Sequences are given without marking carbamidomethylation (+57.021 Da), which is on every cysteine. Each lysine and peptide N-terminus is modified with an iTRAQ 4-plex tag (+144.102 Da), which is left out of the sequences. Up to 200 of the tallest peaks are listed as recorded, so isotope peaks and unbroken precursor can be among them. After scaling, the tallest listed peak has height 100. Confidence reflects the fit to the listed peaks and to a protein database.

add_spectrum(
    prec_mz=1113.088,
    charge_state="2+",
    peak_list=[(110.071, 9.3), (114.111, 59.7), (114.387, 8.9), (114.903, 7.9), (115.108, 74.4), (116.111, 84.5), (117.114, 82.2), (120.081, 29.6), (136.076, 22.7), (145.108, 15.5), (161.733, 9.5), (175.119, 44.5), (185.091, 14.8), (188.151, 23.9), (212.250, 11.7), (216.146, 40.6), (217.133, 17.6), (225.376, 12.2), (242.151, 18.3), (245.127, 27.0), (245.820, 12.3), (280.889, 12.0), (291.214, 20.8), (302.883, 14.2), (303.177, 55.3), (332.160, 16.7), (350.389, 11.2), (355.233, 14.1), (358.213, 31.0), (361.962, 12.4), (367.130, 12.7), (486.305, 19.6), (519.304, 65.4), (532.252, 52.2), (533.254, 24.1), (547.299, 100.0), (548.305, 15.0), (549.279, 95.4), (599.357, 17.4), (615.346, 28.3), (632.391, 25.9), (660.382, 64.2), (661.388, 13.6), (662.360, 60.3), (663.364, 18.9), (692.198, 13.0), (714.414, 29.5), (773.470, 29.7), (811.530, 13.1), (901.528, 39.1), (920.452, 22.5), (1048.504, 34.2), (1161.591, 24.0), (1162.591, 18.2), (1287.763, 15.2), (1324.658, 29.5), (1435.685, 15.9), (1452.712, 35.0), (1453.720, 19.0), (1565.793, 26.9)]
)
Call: ASPFLLQYIQEEIPNYR
Confidence: 99%
Mods: only the fixed ones | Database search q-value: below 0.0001 | Order not fixed by the main ion series: P3-F4, P14-Y16
Peak labels: 547.299: b4, 549.279: y4, 116.111: reporter ion, 117.114: reporter ion, 115.108: reporter ion, 519.304: a4, 660.382: b5, 662.360: y5, 114.111: reporter ion, 303.177: b2, 532.252: y4-NH3, 175.119: y1, 216.146: b1, 901.528: b7, 1452.712: y11, 1048.504: y8, 358.213: internal PFL, 773.470: b6, 120.081: immonium F, 1324.658: y10, 245.127: internal PF, 1565.793: y12, 632.391: a5, 533.254: y4-NH3+i, 1161.591: y9, 188.151: a1, 136.076: immonium Y, 920.452: y7, 1453.720: y11+i, 663.364: y5+i, 242.151: internal LQ, 1162.591: y9+i, 217.133: internal PF-CO, 599.357: internal PFLLQ, 332.160: internal SPF, 1435.685: y11-NH3, 145.108: whole tag, 548.305: b4+i, 185.091: internal SP, 355.233: internal LLQ, 661.388: b5+i

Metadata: Species of origin: Mus musculus. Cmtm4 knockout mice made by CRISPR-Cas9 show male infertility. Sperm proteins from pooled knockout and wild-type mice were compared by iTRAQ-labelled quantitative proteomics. Sample details: material: sperm; itraq mix: Cmtm4 knockout and wild type. Cleaved with trypsin. The spectra were recorded on Q Exactive.